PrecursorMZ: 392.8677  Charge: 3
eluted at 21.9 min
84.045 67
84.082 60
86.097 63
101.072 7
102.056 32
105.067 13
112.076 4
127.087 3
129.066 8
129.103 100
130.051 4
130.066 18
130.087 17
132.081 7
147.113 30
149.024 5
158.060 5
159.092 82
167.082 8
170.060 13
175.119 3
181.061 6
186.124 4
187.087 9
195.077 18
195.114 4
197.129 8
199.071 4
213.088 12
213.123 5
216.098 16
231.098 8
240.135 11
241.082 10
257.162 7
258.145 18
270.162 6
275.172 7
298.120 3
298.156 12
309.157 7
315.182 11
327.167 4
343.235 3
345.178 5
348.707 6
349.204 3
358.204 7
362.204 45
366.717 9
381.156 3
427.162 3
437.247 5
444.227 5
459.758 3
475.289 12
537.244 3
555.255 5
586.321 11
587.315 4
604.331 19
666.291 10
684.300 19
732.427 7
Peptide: EEWKEISQK
Chance of being right: 99%
Formula: C52H81N13O18
Calculated monoisotopic mass: 1175.5823 Da
Precursor mass error: -0.8 ppm
Share of listed intensity explained: 74%
Bond coverage: 7 of 8
Protein's organism: Gibberella zeae
Residues the ladder does not order: none
Peak assignments: 129.103 is y1-H2O, 159.092 is immonium W, 84.045 is immonium E-H2O, 86.097 is immonium L/I, 84.082 is immonium K-NH3, 362.204 is y3, 102.056 is a1, 147.113 is y1, 684.300 is b5-H2O, 604.331 is y5, 258.145 is y2-NH3, 130.087 is y1-NH3, 216.098 is internal SQ, 475.289 is y4, 586.321 is y5-H2O, 315.182 is internal WK, 241.082 is b2-H2O, 366.717 is y6++, 231.098 is a2, 275.172 is y2, 358.204 is y6-NH3++, 101.072 is immonium Q, 257.162 is y2-H2O, 732.427 is y6, 345.178 is y3-NH3, 444.227 is internal EWK, 555.255 is b4-H2O, 459.758 is y7++, 427.162 is b3-H2O

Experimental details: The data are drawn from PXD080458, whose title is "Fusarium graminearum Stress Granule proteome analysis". The sample analysed here came from Fusarium graminearum. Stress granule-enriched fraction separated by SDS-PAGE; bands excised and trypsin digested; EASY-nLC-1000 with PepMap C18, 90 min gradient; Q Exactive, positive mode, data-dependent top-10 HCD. Recorded for this sample: extract: stress granule-enriched fraction. Digestion was done with trypsin. Spectra were acquired on Q Exactive.